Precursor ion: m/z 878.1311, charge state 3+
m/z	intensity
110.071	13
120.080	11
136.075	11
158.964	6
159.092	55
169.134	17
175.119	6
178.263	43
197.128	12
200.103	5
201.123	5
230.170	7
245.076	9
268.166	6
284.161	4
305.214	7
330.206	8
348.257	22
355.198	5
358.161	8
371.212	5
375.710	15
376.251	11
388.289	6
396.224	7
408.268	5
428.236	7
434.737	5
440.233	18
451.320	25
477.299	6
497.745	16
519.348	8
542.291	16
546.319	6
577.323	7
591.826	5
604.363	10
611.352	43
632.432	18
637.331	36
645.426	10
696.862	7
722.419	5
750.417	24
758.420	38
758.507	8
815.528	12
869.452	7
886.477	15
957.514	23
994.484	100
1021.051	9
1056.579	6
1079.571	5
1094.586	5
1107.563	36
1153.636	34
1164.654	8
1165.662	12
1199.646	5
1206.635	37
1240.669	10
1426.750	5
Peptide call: [+304.2071]-ATC[+57.0215]LEDLVWSPVAQFC[+57.0215]K[+304.2071] (prob. 0.99)
Elemental formula: C106[13C]14H188N24[15N]4O33S2
Matched intensity: 67%
Cleavages seen: 15 of 16
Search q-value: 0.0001
From protein: Complement decay-accelerating factor, GPI-anchored (Cd55, Q61475)
Protein's organism: Mus musculus
Stretches of unproven order: E5-D6
Peak labels:
110.071	13	n/a
120.080	11	Imm-F
136.075	11	n/a
158.964	6	n/a
159.092	55	Imm-W
169.134	17	int PV-CO
175.119	6	n/a
178.263	43	n/a
197.128	12	int PV
200.103	5	int AQ
201.123	5	n/a
230.170	7	n/a
245.076	9	int ED
268.166	6	int PVA
284.161	4	int SPV
305.214	7	whole tag
330.206	8	n/a
348.257	22	a1
355.198	5	int SPVA
358.161	8	int LED
371.212	5	n/a
375.710	15	n/a
376.251	11	b1
388.289	6	n/a
396.224	7	int PVAQ
408.268	5	n/a
428.236	7	n/a
434.737	5	n/a
440.233	18	n/a
451.320	25	y1
477.299	6	b2
497.745	16	n/a
519.348	8	n/a
542.291	16	n/a
546.319	6	n/a
577.323	7	y7^2
591.826	5	n/a
604.363	10	n/a
611.352	43	y2
632.432	18	n/a
637.331	36	b3
645.426	10	n/a
696.862	7	n/a
722.419	5	a4
750.417	24	b4
758.420	38	y3
758.507	8	n/a
815.528	12	n/a
869.452	7	y4-NH3
886.477	15	y4
957.514	23	y5
994.484	100	b6
1021.051	9	n/a
1056.579	6	y6
1079.571	5	a7
1094.586	5	n/a
1107.563	36	b7
1153.636	34	y7
1164.654	8	n/a
1165.662	12	n/a
1199.646	5	n/a
1206.635	37	b8
1240.669	10	y8
1426.750	5	y9

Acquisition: In terms of species, the sample is from Mus musculus. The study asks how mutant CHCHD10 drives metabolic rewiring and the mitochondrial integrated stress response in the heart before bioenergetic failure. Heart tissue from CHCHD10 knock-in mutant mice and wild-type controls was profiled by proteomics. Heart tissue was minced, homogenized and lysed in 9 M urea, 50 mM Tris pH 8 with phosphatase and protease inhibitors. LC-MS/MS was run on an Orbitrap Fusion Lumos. Recorded for this sample: material: heart. The protease used was trypsin. Instrument and fragmentation method: Orbitrap Fusion Lumos, HCD.